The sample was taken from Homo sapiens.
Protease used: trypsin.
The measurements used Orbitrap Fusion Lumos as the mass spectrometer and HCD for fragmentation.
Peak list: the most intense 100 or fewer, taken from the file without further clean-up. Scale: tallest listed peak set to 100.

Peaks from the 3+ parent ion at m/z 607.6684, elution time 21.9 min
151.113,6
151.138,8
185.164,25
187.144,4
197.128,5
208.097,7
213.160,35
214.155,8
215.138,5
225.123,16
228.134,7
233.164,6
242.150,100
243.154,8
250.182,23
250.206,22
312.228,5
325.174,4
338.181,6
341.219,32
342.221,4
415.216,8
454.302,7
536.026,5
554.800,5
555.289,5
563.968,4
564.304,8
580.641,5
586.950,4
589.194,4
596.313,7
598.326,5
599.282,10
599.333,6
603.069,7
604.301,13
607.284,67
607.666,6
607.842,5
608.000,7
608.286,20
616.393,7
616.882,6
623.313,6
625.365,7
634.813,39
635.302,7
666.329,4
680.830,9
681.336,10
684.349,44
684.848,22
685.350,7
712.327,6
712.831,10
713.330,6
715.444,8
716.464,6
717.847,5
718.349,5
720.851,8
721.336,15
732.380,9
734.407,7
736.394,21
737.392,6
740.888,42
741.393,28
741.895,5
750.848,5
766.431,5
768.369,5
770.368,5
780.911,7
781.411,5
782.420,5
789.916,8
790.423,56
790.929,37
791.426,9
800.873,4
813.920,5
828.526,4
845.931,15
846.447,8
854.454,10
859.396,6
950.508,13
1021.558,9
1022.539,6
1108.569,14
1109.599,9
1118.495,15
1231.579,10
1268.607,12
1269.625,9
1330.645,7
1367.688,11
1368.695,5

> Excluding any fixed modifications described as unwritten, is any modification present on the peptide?
Yes, report carbamidomethylation on C6 and a SILAC label on K16.

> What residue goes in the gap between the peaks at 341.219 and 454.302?
The gap amounts to 113.083; the matching residue is leucine or isoleucine (L/I) at residue mass 113.084.

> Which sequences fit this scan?
LQVIVC[+57.0215]SATLHSFDVK[+4.0251] (confidence 99%)

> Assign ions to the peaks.
ion	m/z
b2	242.150
y14(2+)	790.423
y12(2+)	684.349
y13(2+)	740.888
y11(2+)	634.813
y14(2+) M+1	790.929
internal VI	213.160
b3	341.219
y13(2+) M+1	741.393
internal VI-28	185.164
y12(2+) M+1	684.848
y2	250.206
y6	736.394
b2-17	225.123
y12	1367.688
y15(2+)	854.454
y9	1021.558
y14(2+) M+2	791.426
y13-17(2+)	732.380
b2 M+1	243.154
a2	214.155
y1	151.138
y12(2+) M+2	685.350
b4	454.302
precursor(3+) M+1	608.000
internal QV	228.134
internal LHS	338.181
y5	599.333
precursor(3+)	607.666
y6 M+1	737.392
y13(2+) M+2	741.895
y12 M+1	1368.695
internal VIV	312.228
internal TL-18	197.128
y10(2+)	554.800
internal TL	215.138
internal TL-28	187.144
b3 M+1	342.221

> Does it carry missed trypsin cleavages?
Zero missed sites.

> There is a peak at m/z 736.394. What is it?
What appears at m/z 736.394 is y6, namely the last 6 residues (HSFDVK), charge 1+.

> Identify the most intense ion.
The signal at m/z 242.150 corresponds to b2, namely the first 2 residues (LQ), charge 1+.

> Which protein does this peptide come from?
ATP-dependent RNA helicase DDX1 (DDX1, Q92499), residues 401 to 416.